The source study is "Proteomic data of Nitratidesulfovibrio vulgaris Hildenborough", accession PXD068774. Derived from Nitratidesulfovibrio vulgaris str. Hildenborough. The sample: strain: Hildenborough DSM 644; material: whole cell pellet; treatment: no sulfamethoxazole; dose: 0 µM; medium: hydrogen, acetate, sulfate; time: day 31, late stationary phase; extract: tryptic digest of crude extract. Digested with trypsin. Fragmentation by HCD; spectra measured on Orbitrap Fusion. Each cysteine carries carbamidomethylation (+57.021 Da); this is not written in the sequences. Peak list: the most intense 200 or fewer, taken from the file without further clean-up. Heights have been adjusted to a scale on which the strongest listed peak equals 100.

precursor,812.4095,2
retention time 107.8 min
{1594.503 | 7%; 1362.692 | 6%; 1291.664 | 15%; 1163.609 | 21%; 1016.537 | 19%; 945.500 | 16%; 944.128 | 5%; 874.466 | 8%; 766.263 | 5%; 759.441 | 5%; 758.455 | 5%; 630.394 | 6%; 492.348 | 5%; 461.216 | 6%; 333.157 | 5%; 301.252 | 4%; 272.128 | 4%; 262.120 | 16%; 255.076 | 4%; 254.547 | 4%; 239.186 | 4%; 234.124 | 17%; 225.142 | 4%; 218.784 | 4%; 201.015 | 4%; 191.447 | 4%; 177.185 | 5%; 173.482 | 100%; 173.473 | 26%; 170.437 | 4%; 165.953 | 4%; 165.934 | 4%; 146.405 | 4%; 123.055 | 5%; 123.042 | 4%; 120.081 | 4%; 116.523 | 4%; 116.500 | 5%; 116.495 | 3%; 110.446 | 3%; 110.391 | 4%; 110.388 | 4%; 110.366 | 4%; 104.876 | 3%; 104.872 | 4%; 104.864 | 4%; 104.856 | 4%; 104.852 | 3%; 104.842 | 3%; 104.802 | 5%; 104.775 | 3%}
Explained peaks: 630.394 -> y6, 759.441 -> y7 +E, 874.466 -> y8 +D, 945.500 -> y9 +A, 1016.537 -> y10 +A, 1163.609 -> y11 +F, 1291.664 -> y13 +GA, 1362.692 -> y14 +A, 262.120 -> b2 +NF, 333.157 -> b3 +A, 461.216 -> b5 +GA, 234.124 -> a2, 120.081 -> Imm-F
Best hit: NFAGAFAADELAGLTR
How sure: firm
Modified residues: none
Monoisotopic mass: 1622.8053 Da
Precursor error: -0.5 ppm
Explained intensity: 34%
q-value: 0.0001
Protein: Oxidoreductase, FAD/NAD-binding family (DVU_2360, Q729J0)
Position in protein: 168-183
Organism: Nitratidesulfovibrio vulgaris
Order not shown by the fragments: N1-F2, G4-A5, L11-R16